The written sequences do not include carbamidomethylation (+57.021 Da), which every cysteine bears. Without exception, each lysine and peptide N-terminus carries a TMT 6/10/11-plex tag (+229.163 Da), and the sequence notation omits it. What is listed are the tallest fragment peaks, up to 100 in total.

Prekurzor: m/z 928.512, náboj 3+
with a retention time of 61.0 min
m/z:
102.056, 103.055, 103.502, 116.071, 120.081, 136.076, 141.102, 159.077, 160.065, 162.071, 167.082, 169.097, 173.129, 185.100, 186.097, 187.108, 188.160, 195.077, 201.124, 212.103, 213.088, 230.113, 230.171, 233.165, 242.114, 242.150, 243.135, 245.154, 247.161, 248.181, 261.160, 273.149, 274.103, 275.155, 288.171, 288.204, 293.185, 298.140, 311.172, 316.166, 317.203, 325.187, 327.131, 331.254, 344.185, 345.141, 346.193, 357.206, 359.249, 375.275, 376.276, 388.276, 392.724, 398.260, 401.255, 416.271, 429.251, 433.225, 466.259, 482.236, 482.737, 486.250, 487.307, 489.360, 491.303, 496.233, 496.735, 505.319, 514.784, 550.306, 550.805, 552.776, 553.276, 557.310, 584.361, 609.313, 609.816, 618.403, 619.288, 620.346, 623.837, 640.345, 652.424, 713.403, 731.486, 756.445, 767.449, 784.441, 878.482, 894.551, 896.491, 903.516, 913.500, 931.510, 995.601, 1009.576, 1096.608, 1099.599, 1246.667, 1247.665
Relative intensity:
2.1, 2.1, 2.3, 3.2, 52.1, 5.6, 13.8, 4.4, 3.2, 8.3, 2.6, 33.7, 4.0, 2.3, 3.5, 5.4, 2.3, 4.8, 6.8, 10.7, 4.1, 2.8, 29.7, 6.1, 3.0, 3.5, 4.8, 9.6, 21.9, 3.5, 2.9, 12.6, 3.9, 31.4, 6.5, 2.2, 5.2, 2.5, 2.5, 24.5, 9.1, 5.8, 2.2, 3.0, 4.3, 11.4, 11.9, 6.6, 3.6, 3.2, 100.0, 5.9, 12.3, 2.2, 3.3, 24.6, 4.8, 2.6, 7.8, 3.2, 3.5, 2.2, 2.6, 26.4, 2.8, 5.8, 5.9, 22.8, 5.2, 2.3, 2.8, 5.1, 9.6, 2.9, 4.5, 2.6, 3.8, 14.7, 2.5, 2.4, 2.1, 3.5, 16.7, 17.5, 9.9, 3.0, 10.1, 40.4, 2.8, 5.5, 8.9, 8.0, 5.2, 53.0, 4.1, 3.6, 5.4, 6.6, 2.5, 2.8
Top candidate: SVPAEAFPAFLQTVSLEDYLK
Estimated probability: 0.99
Modified residues: only the fixed ones; Formula: C125[13C]8H205N25[15N]2O37; Explained intensity: 62%; Cleavages seen: 15 of 20; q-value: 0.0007; Neutral mass: 2782.514 Da
Fragment annotation:
102.056 → imm. E
120.081 → imm. F
136.076 → imm. Y
141.102 → internal PA-CO
169.097 → internal PA
173.129 → internal TV-CO
187.108 → internal VS
201.124 → internal TV
212.103 → internal QT-H2O
230.113 → internal QT
230.171 → cleaved tag
233.165 → internal FL-CO
242.150 → internal LQ
243.135 → internal LE
261.160 → internal FL
298.140 → internal PAE
316.166 → internal AFP
317.203 → b1
359.249 → y1-NH3
376.276 → y1
388.276 → a2
398.260 → b2-H2O
416.271 → b2
429.251 → internal PAFL
489.360 → y2
557.310 → internal PAFLQ
584.361 → b4
652.424 → y3
713.403 → b5
756.445 → a6
767.449 → y4
784.441 → b6
896.491 → y5
903.516 → a7
913.500 → b7-H2O
931.510 → b7
1009.576 → y6
1096.608 → y7
1099.599 → b9
1246.667 → b10
1247.665 → b10 13C

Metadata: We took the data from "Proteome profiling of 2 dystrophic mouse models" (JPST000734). This one is from Mus musculus. Conditions of this sample: strain: C57BL/6 background; material: tibialis anterior muscle; health: mixed: healthy and Duchenne muscular dystrophy models; multiplexed genotypes: wild type, mdx, mdx52 (3 mice each); fraction: IEF fraction 29. The proteins had been digested by trypsin. The peptide ions were fragmented by HCD; the mass spectrometer was Q Exactive.